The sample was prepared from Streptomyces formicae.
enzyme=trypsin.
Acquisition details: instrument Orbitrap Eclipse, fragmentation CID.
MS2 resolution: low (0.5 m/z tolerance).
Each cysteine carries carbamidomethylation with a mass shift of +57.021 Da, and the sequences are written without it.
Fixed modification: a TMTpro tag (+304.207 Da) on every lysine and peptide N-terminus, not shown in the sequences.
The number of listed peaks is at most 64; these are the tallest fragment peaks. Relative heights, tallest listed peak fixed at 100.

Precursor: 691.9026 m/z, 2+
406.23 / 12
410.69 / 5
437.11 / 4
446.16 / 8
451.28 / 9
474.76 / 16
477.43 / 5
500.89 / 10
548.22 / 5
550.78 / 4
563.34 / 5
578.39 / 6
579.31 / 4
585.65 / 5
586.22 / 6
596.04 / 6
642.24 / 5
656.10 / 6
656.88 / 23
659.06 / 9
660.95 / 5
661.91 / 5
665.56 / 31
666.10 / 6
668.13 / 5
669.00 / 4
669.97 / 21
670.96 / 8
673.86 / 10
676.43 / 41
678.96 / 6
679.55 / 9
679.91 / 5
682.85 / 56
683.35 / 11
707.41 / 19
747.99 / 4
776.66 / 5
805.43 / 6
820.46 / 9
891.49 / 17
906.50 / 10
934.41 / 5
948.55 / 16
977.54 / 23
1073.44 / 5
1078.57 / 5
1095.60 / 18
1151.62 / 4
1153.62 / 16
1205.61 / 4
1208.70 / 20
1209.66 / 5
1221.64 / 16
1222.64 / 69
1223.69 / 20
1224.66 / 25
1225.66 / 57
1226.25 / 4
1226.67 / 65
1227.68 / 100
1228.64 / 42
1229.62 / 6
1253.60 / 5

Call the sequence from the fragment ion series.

The precursor is at m/z 691.9026, its charge is 2+, and its neutral mass is 1381.791 Da.

y series, C-terminal end first, starting from the mass of water plus a proton (19.018):
y? 563.34: +544.32 = unidentified residues
y? 676.43: +113.09 = L/I
y? 805.43: +129.00 = E
y? 906.50: +101.07 = T
y? 977.54: +71.04 = A
What is left from the last y ion to MH+: 405.26 = T with the terminal +304.21

Starting from a proton (1.007), the b series reads from the N-terminus:
b1 406.23: +405.22 = T with the terminal +304.21
b2 477.43: +71.20 = A
b3 578.39: +100.96 = T
b4 707.41: +129.02 = E
b5 820.46: +113.05 = L/I
b6 891.49: +71.03 = A
b7 948.55: +57.06 = G
b8 1095.60: +147.05 = F
b9 1208.70: +113.10 = L/I
What is left from the last b ion to MH+ less water: 156.09 = R

The spectrum is assigned to TATELAGFIR, calculated mass 1381.789 Da. The masses do not tell L from I, so that choice is not read from the ladders.

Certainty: 99%
Fragment ions:
406.23	b1+
477.43	b2+
563.34	y5+
578.39	b3+
676.43	y6+
682.85	parent-H2O++
707.41	b4+
805.43	y7+
820.46	b5+
891.49	b6+
906.50	y8+
948.55	b7+
977.54	y9+
1095.60	b8+
1208.70	b9+
1209.66	b9+ isotope